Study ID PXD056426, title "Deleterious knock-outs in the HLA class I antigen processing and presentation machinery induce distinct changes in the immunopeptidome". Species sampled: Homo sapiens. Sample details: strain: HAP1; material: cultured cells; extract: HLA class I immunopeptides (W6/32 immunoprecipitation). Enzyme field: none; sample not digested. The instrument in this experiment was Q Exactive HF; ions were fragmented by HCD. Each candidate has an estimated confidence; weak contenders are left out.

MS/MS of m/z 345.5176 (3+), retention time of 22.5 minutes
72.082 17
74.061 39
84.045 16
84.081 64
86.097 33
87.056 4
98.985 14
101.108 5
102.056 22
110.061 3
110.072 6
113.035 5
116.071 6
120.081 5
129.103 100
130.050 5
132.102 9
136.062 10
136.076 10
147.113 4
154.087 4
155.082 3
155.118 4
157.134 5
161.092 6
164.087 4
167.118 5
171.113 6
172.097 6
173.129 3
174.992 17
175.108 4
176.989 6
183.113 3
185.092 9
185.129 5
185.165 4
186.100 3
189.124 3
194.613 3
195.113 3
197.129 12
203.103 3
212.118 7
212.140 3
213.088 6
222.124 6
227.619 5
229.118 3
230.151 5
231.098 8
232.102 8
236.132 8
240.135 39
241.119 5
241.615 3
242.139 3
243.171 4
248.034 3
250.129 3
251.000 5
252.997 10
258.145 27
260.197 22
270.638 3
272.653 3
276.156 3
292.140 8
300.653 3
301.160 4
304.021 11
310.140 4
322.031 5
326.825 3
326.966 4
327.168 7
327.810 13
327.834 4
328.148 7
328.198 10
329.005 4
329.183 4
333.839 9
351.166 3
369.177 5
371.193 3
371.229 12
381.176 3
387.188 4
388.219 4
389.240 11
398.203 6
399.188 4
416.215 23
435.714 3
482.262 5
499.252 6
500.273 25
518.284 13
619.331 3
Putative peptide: KESATEEKL
How sure: 0.99
Modified residues: none | Chemical formula: C43H75N11O18 | Calculated mass: 1033.5292 Da | Mass error: +1.8 ppm | Matched intensity: 47% | Cleavages seen: 6 of 8 | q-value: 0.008 | Protein: Dynactin subunit 2 (DCTN2, Q13561) | Taxon: Homo sapiens | Measured neutral mass: 1033.531 Da
Fragment matches: [(84.08, "immonium K-NH3"), (74.06, "immonium T"), (240.14, "b2-H2O"), (86.10, "immonium L/I"), (258.15, "b2"), (500.27, "y4-H2O"), (416.22, "b4"), (260.20, "y2"), (102.06, "immonium E"), (84.05, "immonium E-H2O"), (518.28, "y4"), (371.23, "y3-H2O"), (389.24, "y3"), (132.10, "y1"), (327.17, "b3-H2O"), (328.15, "b3-NH3"), (398.20, "b4-H2O"), (499.25, "b5-H2O"), (230.15, "a2"), (369.18, "EEK-H2O internal"), (241.12, "b2-NH3"), (101.11, "a1"), (387.19, "EEK internal"), (388.22, "a4"), (399.19, "b4-NH3"), (301.16, "y5-H2O++"), (243.17, "y2-NH3"), (164.09, "b3-H2O++"), (619.33, "y5"), (250.13, "b5-H2O++")]